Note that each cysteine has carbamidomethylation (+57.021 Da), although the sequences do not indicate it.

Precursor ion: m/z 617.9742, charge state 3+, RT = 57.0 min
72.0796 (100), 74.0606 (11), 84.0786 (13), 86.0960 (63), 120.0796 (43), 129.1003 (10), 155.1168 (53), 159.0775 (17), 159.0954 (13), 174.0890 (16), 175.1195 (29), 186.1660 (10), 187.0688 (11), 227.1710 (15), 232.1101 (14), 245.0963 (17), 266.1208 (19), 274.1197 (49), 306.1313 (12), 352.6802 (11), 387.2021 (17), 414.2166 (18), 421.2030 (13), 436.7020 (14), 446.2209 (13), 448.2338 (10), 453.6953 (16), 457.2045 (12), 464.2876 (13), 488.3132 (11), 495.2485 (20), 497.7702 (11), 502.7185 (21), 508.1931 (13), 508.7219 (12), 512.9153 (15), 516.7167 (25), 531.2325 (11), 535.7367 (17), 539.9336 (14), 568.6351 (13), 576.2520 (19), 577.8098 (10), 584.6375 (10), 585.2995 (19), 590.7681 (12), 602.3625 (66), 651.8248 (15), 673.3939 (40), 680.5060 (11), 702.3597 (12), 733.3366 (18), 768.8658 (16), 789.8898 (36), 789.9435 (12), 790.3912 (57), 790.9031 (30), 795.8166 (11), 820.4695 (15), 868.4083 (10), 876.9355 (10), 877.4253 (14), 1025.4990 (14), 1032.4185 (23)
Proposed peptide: [+43.0058]-VMLYHQGCFAGGTVLR (prob. 0.80)
Fragment ions: y1 = 175.1195 | y4 = 488.3132 | y6 = 602.3625 | y7 = 673.3939 | y8 = 820.4695 | y12++ = 651.8248 | y13++ = 733.3366 | y14++ = 789.8898 | b2 = 274.1197 | b3 = 387.2021 | b7++ = 436.7020 | b8 = 1032.4185 | b8++ = 516.7167 | int(HQ) = 266.1208 | imm. V = 72.0796 | imm. T = 74.0606 | imm. L/I = 86.0960 | imm. F = 120.0796 | y14++ isotope = 790.3912

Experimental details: Species sampled: Morus alba. Conditions of this sample: material: suspension culture cells; extract: total protein, phenol extraction, tryptic digest. Peptides were produced with trypsin as the protease. Instrument: 6550 iFunnel Q-TOF LC/MS (fragmentation by CID).